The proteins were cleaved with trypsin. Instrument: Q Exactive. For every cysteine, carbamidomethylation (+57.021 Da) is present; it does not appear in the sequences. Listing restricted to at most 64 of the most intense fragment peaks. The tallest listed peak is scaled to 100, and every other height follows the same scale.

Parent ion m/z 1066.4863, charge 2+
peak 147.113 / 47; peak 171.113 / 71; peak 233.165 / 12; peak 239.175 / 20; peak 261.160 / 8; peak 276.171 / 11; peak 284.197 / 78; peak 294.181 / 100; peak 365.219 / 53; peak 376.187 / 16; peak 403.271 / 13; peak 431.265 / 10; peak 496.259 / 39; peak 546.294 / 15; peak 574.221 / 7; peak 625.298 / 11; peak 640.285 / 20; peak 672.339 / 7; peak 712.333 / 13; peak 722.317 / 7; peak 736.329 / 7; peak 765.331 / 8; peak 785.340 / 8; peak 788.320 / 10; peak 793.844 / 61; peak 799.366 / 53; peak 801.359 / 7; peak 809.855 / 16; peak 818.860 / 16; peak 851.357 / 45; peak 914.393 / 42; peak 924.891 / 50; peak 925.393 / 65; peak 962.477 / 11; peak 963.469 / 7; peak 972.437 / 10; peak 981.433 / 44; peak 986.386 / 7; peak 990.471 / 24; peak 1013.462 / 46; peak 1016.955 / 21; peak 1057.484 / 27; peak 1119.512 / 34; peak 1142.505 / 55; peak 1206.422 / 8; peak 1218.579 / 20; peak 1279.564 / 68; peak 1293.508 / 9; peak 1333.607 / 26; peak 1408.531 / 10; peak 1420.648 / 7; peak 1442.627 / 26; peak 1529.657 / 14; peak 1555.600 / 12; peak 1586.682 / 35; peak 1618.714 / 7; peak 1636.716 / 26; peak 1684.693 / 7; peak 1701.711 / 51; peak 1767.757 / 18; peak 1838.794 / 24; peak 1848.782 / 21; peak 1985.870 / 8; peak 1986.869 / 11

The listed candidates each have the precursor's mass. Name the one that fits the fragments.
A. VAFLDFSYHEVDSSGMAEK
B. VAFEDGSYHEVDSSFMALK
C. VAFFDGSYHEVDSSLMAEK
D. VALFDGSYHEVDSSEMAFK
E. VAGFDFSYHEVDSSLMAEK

D, VALFDGSYHEVDSSEMAFK.

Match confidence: almost certain, 99%
Peak identities:
294.181  y2
284.197  b3
171.113  b2
1279.564  y11
925.393  y16++ 13C
793.844  y14++
1142.505  y10
365.219  y3
799.366  y7
1701.711  y15
924.891  y16++
147.113  y1
1013.462  y9
851.357  y15++
981.433  y17++
914.393  y8
496.259  y4
1586.682  y14
1119.512  b10
1057.484  prec-H2O++
1442.627  y12
1333.607  b12
1636.716  b15
990.471  b9
1838.794  b17
1016.955  y18++
1848.782  y16
1218.579  b11
640.285  y11++
1767.757  b16
376.187  internal-LFD
818.860  b15++
809.855  b15-H2O++
546.294  b5
1529.657  y13
403.271  a4
712.333  y6
233.165  internal-LF-CO
276.171  y2-H2O
962.477  a9
1986.869  b18 13C
625.298  y5
431.265  b4
261.160  internal-LF
765.331  y13++
1985.870  b18
1618.714  b15-H2O
1420.648  b13
963.469  a9 13C
1684.693  y15-NH3
672.339  b7-H2O